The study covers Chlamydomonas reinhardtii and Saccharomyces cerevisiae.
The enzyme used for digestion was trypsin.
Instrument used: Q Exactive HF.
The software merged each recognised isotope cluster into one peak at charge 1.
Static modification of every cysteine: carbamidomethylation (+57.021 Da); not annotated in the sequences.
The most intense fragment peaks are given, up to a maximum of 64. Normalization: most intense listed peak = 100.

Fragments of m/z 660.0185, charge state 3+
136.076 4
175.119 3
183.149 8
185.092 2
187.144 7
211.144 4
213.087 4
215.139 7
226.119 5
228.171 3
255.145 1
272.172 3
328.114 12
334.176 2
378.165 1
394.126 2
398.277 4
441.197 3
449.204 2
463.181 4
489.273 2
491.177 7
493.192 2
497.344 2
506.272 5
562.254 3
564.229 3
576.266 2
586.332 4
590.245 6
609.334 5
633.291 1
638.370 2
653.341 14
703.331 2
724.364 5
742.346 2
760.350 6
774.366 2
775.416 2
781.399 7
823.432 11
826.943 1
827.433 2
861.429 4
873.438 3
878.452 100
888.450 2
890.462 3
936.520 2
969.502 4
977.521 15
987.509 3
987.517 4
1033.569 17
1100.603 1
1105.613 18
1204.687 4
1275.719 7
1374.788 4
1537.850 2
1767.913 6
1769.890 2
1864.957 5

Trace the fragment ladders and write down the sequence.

The precursor at m/z 660.0185 with charge 3+ has a neutral mass of 1977.034 Da.

y series, read from the C-terminus, beginning at water plus a proton (19.018):
y1 175.119: +156.101 = R
y2 272.172: +97.053 = P
y4 506.272: +234.100 = a mass that would fit A + Y, or F + S, or H + P
y5 653.341: +147.069 = F
y6 781.399: +128.058 = Q
y7 878.452: +97.053 = P
y8 977.521: +99.069 = V
y9 1105.613: +128.092 = K
y10 1204.687: +99.074 = V
y11 1275.719: +71.032 = A
y12 1374.788: +99.069 = V
y13 1537.850: +163.062 = Y
y15 1767.913: +230.063 = tentatively D + D
y16 1864.957: +97.044 = P
Between the last y ion and the whole peptide (MH+): 113.08 = L/I

The b ions, taken from the N-terminus, build up from a proton (1.007):
b2 211.144: +210.137 = a mass that would fit L/I + P
b4 441.197: +230.053 = tentatively D + D
b6 703.331: +262.134 = a mass that would fit V + Y
b7 774.366: +71.035 = A
b8 873.438: +99.072 = V
b10 1100.603: +227.165 = a mass that would fit K + V

Combined: LP[gap 230.053]YVAVKVPQF[gap 234.100]PR. These steps give only the mass of each gap. Read L as L or I.

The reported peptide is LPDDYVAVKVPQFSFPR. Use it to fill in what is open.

230.053: DD, 230.054 by calculation
234.100: SF, 234.100 by calculation
Total: 1977.036 Da calculated, 1977.034 Da from the precursor.

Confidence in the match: very high
Annotation: immonium Y = 136.08, y1 = 175.12, a2 = 183.15, PD-28 internal = 185.09, b2 = 211.14, PD internal = 213.09, PQ internal = 226.12, VK internal = 228.17, y2-17 = 255.15, y2 = 272.17, PDD internal = 328.11, YVA internal = 334.18, DYV internal = 378.17, DDY internal = 394.13, VAVK internal = 398.28, b4 = 441.20, DYVA internal = 449.20, PDDY internal = 491.18, DDYV internal = 493.19, y4 = 506.27, PDDYV internal = 590.25, y11(2+) = 638.37, y5 = 653.34, b6 = 703.33, b7 = 774.37, y6 = 781.40, y14(2+) = 826.94, y7-17 = 861.43, b8 = 873.44, y7 = 878.45, y8 = 977.52, b10 = 1100.60, y9 = 1105.61, y10 = 1204.69, y11 = 1275.72, y12 = 1374.79, y13 = 1537.85, y15 = 1767.91, y16 = 1864.96